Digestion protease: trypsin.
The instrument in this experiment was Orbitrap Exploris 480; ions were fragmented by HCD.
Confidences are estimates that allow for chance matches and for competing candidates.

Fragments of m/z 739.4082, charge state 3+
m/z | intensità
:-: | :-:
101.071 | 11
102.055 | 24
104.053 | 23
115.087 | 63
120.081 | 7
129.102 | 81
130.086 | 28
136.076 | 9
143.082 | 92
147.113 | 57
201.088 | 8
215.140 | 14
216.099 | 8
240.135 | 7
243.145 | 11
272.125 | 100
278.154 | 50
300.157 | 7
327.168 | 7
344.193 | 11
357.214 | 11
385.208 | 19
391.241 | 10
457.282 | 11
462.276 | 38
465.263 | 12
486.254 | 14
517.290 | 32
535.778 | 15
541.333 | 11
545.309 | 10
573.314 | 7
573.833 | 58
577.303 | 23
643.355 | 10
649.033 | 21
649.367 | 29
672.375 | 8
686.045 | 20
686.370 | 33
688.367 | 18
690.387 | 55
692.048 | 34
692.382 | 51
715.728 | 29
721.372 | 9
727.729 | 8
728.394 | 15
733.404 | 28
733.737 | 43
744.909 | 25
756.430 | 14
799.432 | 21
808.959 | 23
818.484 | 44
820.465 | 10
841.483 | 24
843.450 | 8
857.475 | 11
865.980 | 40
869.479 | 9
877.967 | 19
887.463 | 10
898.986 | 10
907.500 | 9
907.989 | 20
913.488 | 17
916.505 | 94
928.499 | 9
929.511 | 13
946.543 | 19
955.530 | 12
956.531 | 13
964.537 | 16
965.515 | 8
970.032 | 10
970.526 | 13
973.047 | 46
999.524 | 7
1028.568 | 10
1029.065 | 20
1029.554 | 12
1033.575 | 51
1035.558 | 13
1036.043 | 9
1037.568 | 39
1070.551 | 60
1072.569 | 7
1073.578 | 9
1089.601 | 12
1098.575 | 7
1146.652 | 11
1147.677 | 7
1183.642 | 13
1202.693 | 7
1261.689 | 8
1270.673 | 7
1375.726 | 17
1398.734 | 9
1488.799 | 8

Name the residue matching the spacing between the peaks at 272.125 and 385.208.
Subtraction gives 113.083, which matches the residue mass of leucine or isoleucine (L/I) (113.084).

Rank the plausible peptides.
AAELTNKINDLSQKLDALMK
Probability: 0.99
Close rivals: none close

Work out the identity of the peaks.
y1+	147.113
y2+	278.154
y3+	391.241
y4+	462.276
y5+	577.303
y6+	690.387
y7+	818.484
y8+	946.543
y9+	1033.575
y9++	517.290
y10+	1146.652
y10++	573.833
y11+	1261.689
y12+	1375.726
y12++	688.367
y13+	1488.799
y13++	744.909
y14++	808.959
y15++	865.980
y16++	916.505
y17++	973.047
y17+++	649.033
y18++	1037.568
y18+++	692.048
y19+++	715.728
b2+	143.082
b3+	272.125
b4+	385.208
b5+	486.254
b7+	728.394
b8+	841.483
b9+	955.530
b10+	1070.551
b10++	535.778
b11+	1183.642
b12+	1270.673
b13+	1398.734
b15++	820.465
b16++	877.967
b17++	913.488
b18++	970.032
b19++	1035.558
y1-H2O+	129.102
y1-NH3+	130.086
y6-H2O+	672.375
y8-NH3+	929.511
y8-NH3++	465.263
y15-NH3++	857.475
y16-H2O++	907.500
y16-NH3++	907.989
y17-NH3++	964.537
y18-H2O++	1028.568
y18-NH3++	1029.065
a2+	115.087
a4+	357.214
parent-H2O+++	733.404
parent-NH3+++	733.737
int AE	201.088
int LT	215.140
int TN	216.099
int NK	243.145
int LDA	300.157
int TNK	344.193
int LTNK	457.282
immonium Q	101.071
immonium E	102.055
immonium M	104.053
y17+++ iso1	649.367
y18+++ iso1	692.382
b9+ iso1	956.531
b18++ iso1	970.526